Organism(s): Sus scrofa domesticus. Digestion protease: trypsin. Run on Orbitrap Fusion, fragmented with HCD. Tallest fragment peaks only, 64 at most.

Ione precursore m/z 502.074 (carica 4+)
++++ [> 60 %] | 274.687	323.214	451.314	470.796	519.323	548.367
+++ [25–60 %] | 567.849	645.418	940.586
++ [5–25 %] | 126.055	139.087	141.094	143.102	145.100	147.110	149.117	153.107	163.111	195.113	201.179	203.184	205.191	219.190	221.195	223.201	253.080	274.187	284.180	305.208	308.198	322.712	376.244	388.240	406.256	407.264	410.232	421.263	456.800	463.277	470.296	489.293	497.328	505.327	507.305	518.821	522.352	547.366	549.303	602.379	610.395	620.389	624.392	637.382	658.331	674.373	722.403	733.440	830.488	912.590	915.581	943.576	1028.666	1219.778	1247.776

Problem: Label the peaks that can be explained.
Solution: [(519.323, "b7^2"), (548.367, "y2"), (470.796, "b6^2"), (323.214, "y3^2"), (451.314, "y1"), (274.687, "y2^2"), (645.418, "y3"), (940.586, "b6"), (567.849, "b8^2"), (407.264, "int. VPPL"), (624.392, "b9^2"), (912.590, "a6"), (421.263, "b5^2"), (308.198, "int. PPL"), (1219.778, "a9"), (489.293, "b2"), (1247.776, "b9"), (195.113, "int. PP")]

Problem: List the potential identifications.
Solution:
#1 (itraq8)-PSRPVVPPLIPPK(itraq8) 99%

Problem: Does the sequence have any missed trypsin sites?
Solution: It has none.

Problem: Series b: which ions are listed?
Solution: b2, b5, b6, b7, b8 and b9.